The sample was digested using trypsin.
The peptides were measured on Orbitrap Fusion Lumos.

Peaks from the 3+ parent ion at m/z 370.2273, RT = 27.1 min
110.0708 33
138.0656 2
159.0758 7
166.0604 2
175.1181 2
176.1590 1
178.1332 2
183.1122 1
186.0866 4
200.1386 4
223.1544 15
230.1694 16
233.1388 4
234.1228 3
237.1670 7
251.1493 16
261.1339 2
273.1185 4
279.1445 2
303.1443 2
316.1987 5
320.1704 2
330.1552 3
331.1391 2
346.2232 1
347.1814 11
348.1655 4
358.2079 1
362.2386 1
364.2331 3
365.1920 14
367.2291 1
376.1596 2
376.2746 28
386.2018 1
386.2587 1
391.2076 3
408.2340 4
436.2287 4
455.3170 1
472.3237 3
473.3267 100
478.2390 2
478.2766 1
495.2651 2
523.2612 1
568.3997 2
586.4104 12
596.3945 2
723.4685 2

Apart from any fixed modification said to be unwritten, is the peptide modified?
Reportable modification: yes; a TMT 6/10/11-plex tag on K8.

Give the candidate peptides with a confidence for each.
SANLHLPK(tmt) - high

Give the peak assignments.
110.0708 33 imm. H
138.0656 2 unknown
159.0758 7 b2
166.0604 2 unknown
175.1181 2 unknown
176.1590 1 unknown
178.1332 2 unknown
183.1122 1 unknown
186.0866 4 int. AN
200.1386 4 unknown
223.1544 15 int. LH-28
230.1694 16 intact tag
233.1388 4 unknown
234.1228 3 unknown
237.1670 7 y2(2+)
251.1493 16 int. LH
261.1339 2 unknown
273.1185 4 b3
279.1445 2 unknown
303.1443 2 unknown
316.1987 5 unknown
320.1704 2 unknown
330.1552 3 unknown
331.1391 2 unknown
346.2232 1 unknown
347.1814 11 unknown
348.1655 4 unknown
358.2079 1 a4
362.2386 1 y4(2+)
364.2331 3 int. LHL
365.1920 14 int. NLH
367.2291 1 unknown
376.1596 2 unknown
376.2746 28 y1
386.2018 1 b4
386.2587 1 unknown
391.2076 3 unknown
408.2340 4 unknown
436.2287 4 int. ANLH
455.3170 1 y2-18
472.3237 3 unknown
473.3267 100 y2
478.2390 2 unknown
478.2766 1 int. NLHL
495.2651 2 a5
523.2612 1 b5
568.3997 2 y3-18
586.4104 12 y3
596.3945 2 unknown
723.4685 2 y4